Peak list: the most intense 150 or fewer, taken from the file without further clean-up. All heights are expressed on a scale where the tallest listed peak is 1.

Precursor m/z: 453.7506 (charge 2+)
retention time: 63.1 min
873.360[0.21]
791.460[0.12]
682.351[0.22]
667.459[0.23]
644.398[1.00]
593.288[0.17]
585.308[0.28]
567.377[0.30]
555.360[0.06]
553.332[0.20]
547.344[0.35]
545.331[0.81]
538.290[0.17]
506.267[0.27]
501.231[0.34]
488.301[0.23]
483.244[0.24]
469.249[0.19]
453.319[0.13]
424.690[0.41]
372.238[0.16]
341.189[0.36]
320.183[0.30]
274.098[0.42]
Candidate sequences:
  FDVGLDLK	0.90
Modifications: none
Formula: C42H67N9O13
Calculated monoisotopic mass: 905.4858 Da
Precursor mass error: +0.9 ppm
Share of listed intensity explained: 28%
Bond coverage: 3 of 7
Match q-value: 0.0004
From protein: TonB-linked outer membrane protein, SusC/RagA family (SAMN05444388_105177, A0A1M5NZ50)
Protein positions: 673-680
Measured neutral mass: 905.487 Da
Residues whose order the peaks leave open: F1-D2, L5-K8
Fragment assignments: y4 488.301 | y5 545.331 | y6 644.398

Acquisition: The sample under study is from Flavobacterium johnsoniae. Outer membrane or OMV proteins digested by FASP with trypsin; nanoLC (C18 Aurora 25 cm, 60 min gradient) on timsTOF Pro with DDA-PASEF. Experimental condition: medium: CYE medium. Protein digestion was performed with trypsin. Mass spectrometer: timsTOF Pro.